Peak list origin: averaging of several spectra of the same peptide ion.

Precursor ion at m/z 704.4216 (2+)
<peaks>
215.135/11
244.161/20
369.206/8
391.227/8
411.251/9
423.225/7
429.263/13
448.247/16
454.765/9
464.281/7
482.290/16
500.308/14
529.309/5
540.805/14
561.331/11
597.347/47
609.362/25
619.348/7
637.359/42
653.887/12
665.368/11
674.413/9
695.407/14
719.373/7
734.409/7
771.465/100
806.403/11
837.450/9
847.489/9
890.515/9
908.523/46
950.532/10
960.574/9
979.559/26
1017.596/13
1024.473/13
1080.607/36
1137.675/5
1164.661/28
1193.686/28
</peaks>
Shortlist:
* TILTAHPIIGFPK, probability 99%
Mods: none; Elemental formula: C68H110N16O16; Monoisotopic mass: 1406.8286 Da
Matched peaks: b2 (215.135); y2 (244.161); y3 (391.227); b4-H2O (411.251); internal LTAH (423.225); b4 (429.263); y4 (448.247); y8 2+ (454.765); b5-H2O (482.290); y10 2+ (540.805); y5 (561.331); y11 2+ (597.347); a6 (609.362); b6-H2O (619.348); b6 (637.359); y12 2+ (653.887); y6 (674.413); precursor-H2O 2+ (695.407); b7 (734.409); y7 (771.465); b8 (847.489); y8 (908.523); b9 (960.574); y9 (979.559); b10 (1017.596); y10 (1080.607); b11 (1164.661); y11 (1193.686)

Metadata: The sample is from Zea mays. Fragmentation method: CID.